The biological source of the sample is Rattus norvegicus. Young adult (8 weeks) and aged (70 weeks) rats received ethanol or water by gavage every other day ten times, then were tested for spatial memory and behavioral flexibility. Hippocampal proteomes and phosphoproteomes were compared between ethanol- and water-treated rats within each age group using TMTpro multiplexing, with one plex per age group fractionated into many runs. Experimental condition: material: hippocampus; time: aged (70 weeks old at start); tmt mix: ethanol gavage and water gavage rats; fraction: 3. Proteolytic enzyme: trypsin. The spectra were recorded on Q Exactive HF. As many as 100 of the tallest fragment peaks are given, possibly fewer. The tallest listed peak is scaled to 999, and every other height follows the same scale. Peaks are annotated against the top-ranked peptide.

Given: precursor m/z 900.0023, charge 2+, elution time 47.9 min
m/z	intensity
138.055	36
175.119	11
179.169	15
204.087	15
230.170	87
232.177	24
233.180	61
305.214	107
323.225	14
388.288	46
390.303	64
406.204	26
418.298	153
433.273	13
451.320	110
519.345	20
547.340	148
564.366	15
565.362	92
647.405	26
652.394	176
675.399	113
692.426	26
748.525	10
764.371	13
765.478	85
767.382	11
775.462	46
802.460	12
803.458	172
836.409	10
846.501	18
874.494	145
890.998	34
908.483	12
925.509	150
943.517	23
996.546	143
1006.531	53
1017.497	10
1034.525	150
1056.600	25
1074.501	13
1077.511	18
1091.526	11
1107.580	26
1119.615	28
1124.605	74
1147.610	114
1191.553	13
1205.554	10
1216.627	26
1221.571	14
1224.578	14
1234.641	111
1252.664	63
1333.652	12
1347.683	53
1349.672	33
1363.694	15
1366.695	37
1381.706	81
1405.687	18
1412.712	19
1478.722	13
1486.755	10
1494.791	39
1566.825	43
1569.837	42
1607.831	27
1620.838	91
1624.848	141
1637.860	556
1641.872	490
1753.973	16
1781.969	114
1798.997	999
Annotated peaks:
451.320 → y_1
565.362 → y_2
652.394 → y_3
765.478 → y_4
925.509 → y_5
996.546 → y_6
1124.605 → y_7
1252.664 → y_8
1381.706 → y_9
418.298 → b_1
547.340 → b_2
675.399 → b_3
803.458 → b_4
874.494 → b_5
1034.525 → b_6
1147.610 → b_7
1234.641 → b_8
908.483 → y_5-17
1107.580 → y_7-17
1363.694 → y_9-18
1017.497 → b_6-17
1216.627 → b_8-18
390.303 → a_1
519.345 → a_2
647.405 → a_3
775.462 → a_4
846.501 → a_5
1006.531 → a_6
1119.615 → a_7
890.998 → p-18(2+)
1798.997 → p
305.214 → intact tag
First choice: [+304.2071]-LEQQAC[+57.0215]LSNK[+304.2071]
Assignment confidence: almost certain
Mods: a TMTpro tag on the N-terminus, carbamidomethylation on C6 and a TMTpro tag on K10; Share of listed intensity explained: 60%; Cleavages seen: 9 of 9; Source protein: SPARC/osteonectin, cwcv and kazal like domains proteoglycan 2 (Spock2, A0ABK0M3A9); Residues the ladder does not order: none